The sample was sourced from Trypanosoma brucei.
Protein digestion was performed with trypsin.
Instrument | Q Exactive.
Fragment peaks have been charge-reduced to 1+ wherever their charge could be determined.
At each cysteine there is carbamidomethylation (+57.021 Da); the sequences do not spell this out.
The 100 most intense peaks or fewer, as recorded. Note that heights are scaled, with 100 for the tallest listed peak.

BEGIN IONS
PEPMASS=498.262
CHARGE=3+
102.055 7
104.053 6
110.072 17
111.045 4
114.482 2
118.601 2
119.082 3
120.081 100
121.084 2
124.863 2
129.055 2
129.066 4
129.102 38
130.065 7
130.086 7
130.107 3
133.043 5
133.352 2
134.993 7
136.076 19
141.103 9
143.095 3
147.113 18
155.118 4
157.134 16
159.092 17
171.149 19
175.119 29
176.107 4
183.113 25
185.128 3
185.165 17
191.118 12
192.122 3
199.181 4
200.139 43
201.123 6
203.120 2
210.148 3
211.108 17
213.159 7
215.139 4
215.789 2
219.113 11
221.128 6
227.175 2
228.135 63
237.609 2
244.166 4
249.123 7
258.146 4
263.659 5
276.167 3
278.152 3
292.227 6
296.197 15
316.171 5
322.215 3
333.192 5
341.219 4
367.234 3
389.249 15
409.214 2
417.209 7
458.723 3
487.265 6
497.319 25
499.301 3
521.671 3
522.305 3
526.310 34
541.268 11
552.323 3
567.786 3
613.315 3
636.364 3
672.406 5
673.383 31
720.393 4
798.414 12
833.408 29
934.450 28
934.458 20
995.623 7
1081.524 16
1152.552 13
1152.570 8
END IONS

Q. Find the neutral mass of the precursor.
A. The expression (m/z − 1.00728) × 3 evaluates to 1491.764 Da.

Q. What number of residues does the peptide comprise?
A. Its length is 12 residues.

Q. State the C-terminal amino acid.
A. Arginine, R.

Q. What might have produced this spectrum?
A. LNIAFTCFHLTR
Probability correct: 99%

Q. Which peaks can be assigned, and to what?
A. 110.072 Imm-H, 120.081 Imm-F, 121.084 Imm-F iso1, 133.043 Imm-C(cam), 157.134 internal IA-CO, 175.119 y1, 185.128 internal IA, 191.118 internal AF-CO, 192.122 internal AF-CO iso1, 200.139 a2, 211.108 b2-NH3, 215.139 internal LT, 219.113 internal AF, 221.128 internal FT-CO, 228.135 b2, 249.123 internal FT, 263.659 y4 2+, 276.167 y2, 341.219 b3, 389.249 y3, 417.209 y6 2+, 458.723 y7-H2O 2+, 526.310 y4, 541.268 y8 2+, 567.786 y9-H2O 2+, 673.383 y5, 833.408 y6, 934.458 y7, 1081.524 y8, 1152.570 y9